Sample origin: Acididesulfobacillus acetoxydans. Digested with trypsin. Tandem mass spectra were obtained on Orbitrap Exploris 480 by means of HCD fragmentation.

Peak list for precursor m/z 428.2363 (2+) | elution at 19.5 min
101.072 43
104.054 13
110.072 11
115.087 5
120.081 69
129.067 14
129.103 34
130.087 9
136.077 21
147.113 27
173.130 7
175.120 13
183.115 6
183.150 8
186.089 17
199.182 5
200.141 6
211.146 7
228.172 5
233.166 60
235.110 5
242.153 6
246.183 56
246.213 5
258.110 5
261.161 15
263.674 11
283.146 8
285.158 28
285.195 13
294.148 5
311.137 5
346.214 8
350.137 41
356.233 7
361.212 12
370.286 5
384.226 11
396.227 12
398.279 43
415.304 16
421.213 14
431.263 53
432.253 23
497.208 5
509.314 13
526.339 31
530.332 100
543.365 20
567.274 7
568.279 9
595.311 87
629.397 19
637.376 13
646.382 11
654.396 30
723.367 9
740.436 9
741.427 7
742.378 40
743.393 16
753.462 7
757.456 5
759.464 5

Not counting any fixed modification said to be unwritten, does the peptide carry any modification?
The answer is no.

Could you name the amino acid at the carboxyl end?
Lysine, K.

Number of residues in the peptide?
Length: 7 residues.

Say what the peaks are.
m/z 147.113: y1 +K
m/z 246.183: y2 +V
m/z 361.212: y3 +D
m/z 432.253: y4 +A
m/z 595.311: y5 +Y
m/z 742.378: y6 +F
m/z 261.161: b2 +LF
m/z 129.103: y1-H2O
m/z 130.087: y1-NH3
m/z 228.172: y2-H2O
m/z 233.166: a2
m/z 396.227: a3
m/z 350.137: internal YAD
m/z 497.208: internal FYAD
m/z 120.081: F immonium
m/z 136.077: Y immonium

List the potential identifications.
  LFYADVK (confidence 0.99)
Probably mixed in: KGVLQQVVGQVK [z=3] - b3 285.195, b4 398.279, y4 431.263, b5 526.339, y5 530.332, b6 654.396, b7 753.462, y7 757.456